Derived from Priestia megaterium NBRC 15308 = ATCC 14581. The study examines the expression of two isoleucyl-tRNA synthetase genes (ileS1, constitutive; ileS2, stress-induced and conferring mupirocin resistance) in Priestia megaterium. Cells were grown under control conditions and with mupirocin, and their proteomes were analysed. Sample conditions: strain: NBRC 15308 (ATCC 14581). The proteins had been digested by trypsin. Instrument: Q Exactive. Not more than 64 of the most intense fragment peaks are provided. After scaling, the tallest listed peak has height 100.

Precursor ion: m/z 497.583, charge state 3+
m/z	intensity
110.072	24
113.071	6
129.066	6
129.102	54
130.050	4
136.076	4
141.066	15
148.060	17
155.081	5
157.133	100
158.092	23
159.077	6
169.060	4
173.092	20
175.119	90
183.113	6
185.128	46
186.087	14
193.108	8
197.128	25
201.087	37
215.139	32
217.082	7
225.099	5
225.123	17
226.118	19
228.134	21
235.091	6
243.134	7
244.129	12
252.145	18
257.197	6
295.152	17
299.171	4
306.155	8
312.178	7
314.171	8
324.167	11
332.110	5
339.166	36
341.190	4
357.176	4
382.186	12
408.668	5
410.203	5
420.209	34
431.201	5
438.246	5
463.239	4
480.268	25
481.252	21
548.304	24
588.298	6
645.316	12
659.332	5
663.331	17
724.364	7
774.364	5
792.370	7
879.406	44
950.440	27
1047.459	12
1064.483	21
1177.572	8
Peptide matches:
* LAELNASEDKKGSE (0.99)
Calculated monoisotopic mass: 1489.7260 Da; Matched intensity: 42%; Taxon: Priestia megaterium
Matched peaks: y1-H2O = 130.05 | y1 = 148.06 | a2 = 157.13 | b2 = 185.13 | y2-H2O = 217.08 | y2 = 235.09 | int LNA = 299.17 | b3 = 314.17 | int SED = 332.11 | int ELN-H2O = 339.17 | int ELN = 357.18 | y4 = 420.21 | y8-H2O++ = 431.20 | y5 = 548.30 | y6-H2O = 645.32 | y6 = 663.33 | y7-H2O = 774.36 | y7 = 792.37 | y8 = 879.41 | y9 = 950.44 | y10-NH3 = 1047.46 | y10 = 1064.48 | y11 = 1177.57